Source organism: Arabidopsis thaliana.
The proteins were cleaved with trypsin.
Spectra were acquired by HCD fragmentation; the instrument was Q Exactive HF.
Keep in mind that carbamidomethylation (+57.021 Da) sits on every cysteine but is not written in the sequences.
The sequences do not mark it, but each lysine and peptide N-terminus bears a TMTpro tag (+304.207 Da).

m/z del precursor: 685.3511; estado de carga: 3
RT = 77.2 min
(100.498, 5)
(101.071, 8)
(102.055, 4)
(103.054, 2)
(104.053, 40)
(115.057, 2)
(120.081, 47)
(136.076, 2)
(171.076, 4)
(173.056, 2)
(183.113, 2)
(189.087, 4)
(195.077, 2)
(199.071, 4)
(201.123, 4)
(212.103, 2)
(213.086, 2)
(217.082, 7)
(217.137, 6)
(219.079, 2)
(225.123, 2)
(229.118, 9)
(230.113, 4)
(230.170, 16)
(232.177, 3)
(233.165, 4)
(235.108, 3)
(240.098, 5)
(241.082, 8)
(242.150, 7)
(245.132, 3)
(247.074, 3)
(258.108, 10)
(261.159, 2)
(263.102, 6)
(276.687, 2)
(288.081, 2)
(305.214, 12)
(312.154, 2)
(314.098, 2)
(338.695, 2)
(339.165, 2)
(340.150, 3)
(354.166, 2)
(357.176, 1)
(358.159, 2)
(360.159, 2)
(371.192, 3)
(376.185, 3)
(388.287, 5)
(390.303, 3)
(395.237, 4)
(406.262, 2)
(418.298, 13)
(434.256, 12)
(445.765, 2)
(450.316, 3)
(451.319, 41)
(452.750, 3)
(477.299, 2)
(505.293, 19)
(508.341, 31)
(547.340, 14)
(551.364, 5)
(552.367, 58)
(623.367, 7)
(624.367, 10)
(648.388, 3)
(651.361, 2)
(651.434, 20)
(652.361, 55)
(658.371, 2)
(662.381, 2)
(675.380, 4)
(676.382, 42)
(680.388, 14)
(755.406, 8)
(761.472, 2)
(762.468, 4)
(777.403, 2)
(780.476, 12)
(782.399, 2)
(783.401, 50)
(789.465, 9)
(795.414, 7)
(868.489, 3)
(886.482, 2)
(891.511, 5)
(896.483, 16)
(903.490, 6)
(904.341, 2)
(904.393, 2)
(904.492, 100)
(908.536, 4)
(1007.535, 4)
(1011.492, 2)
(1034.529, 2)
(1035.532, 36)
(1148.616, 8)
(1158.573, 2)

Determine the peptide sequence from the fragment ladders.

The precursor at m/z 685.3511 with charge 3+ has a neutral mass of 2053.031 Da.

Reading from the C-terminal end, the y series starts at water plus a proton (19.018):
y1 451.319: +432.301 = K(+304.21)
y2 508.341: +57.022 = G
y3 623.367: +115.026 = D
y4 680.388: +57.021 = G
y5 795.414: +115.026 = D
y7 1011.492: +216.078 = a gap, perhaps D + T, or E + S
Whole peptide (MH+) minus the last y ion: 1042.55 = a gap, left open

From the N-terminus, the b series, with one proton (1.007) as its origin:
b1 434.256: +433.249 = E with the terminal +304.21
b2 505.293: +71.037 = A
b3 652.361: +147.068 = F
b4 783.401: +131.040 = M
b5 896.483: +113.082 = L/I
b7 1158.573: +262.090 = a gap, perhaps D + F, or M + M

Between the cleavages of b 896.483 and y 1011.492, by the precursor mass: 147.07 = F
Between the cleavages of b 1158.573 and y 1011.492, by the precursor mass: 115.02 = D
Between the cleavages of b 1158.573 and y 795.414, by the precursor mass: 101.06 = T

The peptide in the match is EAFMLFDTDGDGK, at 2053.032 Da by calculation. The masses do not tell L from I, so that choice is not read from the ladders.

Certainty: confident, 99%
What each peak is:
- y1, 451.32
- y2, 508.34
- y3, 623.37
- y4, 680.39
- y5, 795.41
- y7, 1011.49
- b1, 434.26
- b2, 505.29
- b3, 652.36
- b4, 783.40
- b5, 896.48
- b7, 1158.57
- y4-H2O, 662.38
- y5-H2O, 777.40
- a1, 406.26
- a2, 477.30
- a3, 624.37
- a4, 755.41
- a5, 868.49
- internal DGD, 288.08
- internal LFD, 376.19
- E immonium, 102.06
- M immonium, 104.05
- F immonium, 120.08
- whole tag, 305.21
Probable second peptide in the scan: LEEIDMLQEVTK, 3+, precursor 686.05. Ions: b2 547.34, y2 552.37, y3 651.43, b3 676.38, y4 780.48, b4 789.47, b5 904.49, y5 908.54, b6 1035.53, b7 1148.62